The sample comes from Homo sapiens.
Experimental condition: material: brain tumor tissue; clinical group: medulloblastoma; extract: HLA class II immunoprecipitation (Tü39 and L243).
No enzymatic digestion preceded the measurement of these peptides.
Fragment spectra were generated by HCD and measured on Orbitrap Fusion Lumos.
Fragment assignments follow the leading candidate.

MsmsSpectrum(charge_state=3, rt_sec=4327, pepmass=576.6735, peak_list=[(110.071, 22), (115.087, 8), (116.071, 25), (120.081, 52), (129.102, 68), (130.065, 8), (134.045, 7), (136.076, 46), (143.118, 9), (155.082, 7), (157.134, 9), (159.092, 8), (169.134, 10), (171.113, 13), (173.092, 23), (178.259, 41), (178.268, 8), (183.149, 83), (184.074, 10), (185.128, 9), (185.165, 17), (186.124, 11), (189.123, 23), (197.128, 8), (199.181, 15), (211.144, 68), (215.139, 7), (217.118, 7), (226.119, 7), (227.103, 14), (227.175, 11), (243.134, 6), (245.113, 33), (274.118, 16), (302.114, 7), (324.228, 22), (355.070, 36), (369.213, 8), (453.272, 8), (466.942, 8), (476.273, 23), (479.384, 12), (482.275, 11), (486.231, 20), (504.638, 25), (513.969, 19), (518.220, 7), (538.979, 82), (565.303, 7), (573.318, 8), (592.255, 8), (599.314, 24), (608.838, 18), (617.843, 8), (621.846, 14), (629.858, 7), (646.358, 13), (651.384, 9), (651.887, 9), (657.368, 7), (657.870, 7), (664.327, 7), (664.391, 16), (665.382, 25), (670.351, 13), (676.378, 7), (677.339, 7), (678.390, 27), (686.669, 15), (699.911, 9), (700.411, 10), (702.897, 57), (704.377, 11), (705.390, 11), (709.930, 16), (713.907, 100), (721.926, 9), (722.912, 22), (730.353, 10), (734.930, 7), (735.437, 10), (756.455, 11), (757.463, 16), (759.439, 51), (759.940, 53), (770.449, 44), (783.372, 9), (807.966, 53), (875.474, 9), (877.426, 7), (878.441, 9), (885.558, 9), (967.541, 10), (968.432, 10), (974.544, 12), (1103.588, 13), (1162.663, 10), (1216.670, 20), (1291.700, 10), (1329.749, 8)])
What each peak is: y2+ +IG = 189.123, y7+ = 757.463, y8+ +K = 885.558, y10+ +NY = 1162.663, y11+ +E = 1291.700, y11++ = 646.358, y12++ +I = 702.897, y13++ +I = 759.439, y14++ +P = 807.966, y14+++ = 538.979, b2+ +LP = 211.144, b3+ +I = 324.228, b10++ = 621.846, b11++ +L = 678.390, b12++ +L = 734.930, b13++ +A = 770.449, y2-H2O+ = 171.113, y10-NH3++ = 573.318, a2+ = 183.149, int. PIIE = 453.272, Y immonium = 136.076, b12++ isotope = 735.437, y13++ isotope = 759.940
Rank 1: LPIIENYKDRLLAIG
Estimated confidence: 0.99
Monoisotopic mass: 1726.9982 Da | Mass error: +0.3 ppm | Share of listed intensity explained: 38% | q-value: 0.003 | Source protein: Deoxyribonuclease TATDN3 (TATDN3, Q17R31) | Location: 92-106 | Precursor neutral mass: 1726.999 Da